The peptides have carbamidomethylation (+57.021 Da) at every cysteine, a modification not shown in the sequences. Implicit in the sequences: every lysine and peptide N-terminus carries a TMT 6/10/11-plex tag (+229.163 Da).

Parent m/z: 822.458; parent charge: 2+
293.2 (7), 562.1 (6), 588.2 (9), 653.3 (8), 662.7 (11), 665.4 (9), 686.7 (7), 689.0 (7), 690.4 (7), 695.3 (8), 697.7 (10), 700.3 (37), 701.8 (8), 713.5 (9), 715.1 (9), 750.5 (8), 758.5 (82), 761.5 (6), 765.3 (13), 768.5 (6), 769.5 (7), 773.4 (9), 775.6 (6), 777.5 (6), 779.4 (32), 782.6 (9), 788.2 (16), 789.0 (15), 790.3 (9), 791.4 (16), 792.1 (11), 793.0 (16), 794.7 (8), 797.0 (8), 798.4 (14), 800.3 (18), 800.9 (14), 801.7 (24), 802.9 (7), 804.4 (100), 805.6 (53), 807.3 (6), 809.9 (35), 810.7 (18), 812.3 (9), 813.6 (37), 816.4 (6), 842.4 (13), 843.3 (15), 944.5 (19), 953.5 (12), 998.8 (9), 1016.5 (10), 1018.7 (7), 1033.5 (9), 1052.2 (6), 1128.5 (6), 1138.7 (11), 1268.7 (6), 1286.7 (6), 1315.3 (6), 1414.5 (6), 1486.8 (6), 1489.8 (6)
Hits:
#1 QNNQETPNLK, probability 0.90
Modified residues: only the fixed ones
Share of listed intensity explained: 16%
Bond coverage: 3 of 9
Source protein: Polypeptide N-acetylgalactosaminyltransferase 14 (GALNT14, Q96FL9)
Protein positions: 436-445
Species: Homo sapiens
Neutral mass: 1642.901 Da
Order not fixed by the main ion series: N2-E5, P7-K10
Assignments:
293.2 7 unknown
562.1 6 unknown
588.2 9 unknown
653.3 8 unknown
662.7 11 unknown
665.4 9 unknown
686.7 7 unknown
689.0 7 unknown
690.4 7 unknown
695.3 8 unknown
697.7 10 unknown
700.3 37 y4
701.8 8 unknown
713.5 9 unknown
715.1 9 unknown
750.5 8 unknown
758.5 82 unknown
761.5 6 unknown
765.3 13 unknown
768.5 6 unknown
769.5 7 unknown
773.4 9 unknown
775.6 6 unknown
777.5 6 unknown
779.4 32 unknown
782.6 9 unknown
788.2 16 unknown
789.0 15 unknown
790.3 9 unknown
791.4 16 unknown
792.1 11 unknown
793.0 16 unknown
794.7 8 unknown
797.0 8 unknown
798.4 14 unknown
800.3 18 unknown
800.9 14 unknown
801.7 24 y5
802.9 7 y5 iso1
804.4 100 unknown
805.6 53 unknown
807.3 6 unknown
809.9 35 unknown
810.7 18 unknown
812.3 9 unknown
813.6 37 precursor-H2O++
816.4 6 unknown
842.4 13 unknown
843.3 15 b5
944.5 19 b6
953.5 12 unknown
998.8 9 unknown
1016.5 10 unknown
1018.7 7 unknown
1033.5 9 unknown
1052.2 6 unknown
1128.5 6 unknown
1138.7 11 unknown
1268.7 6 unknown
1286.7 6 y9
1315.3 6 unknown
1414.5 6 unknown
1486.8 6 unknown
1489.8 6 unknown

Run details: The sample was prepared from Homo sapiens. The sample: fraction: 18. Enzyme used for proteolysis: trypsin. Acquisition: CID on Orbitrap Fusion Lumos. Fragment m/z values are accurate only to about 0.5.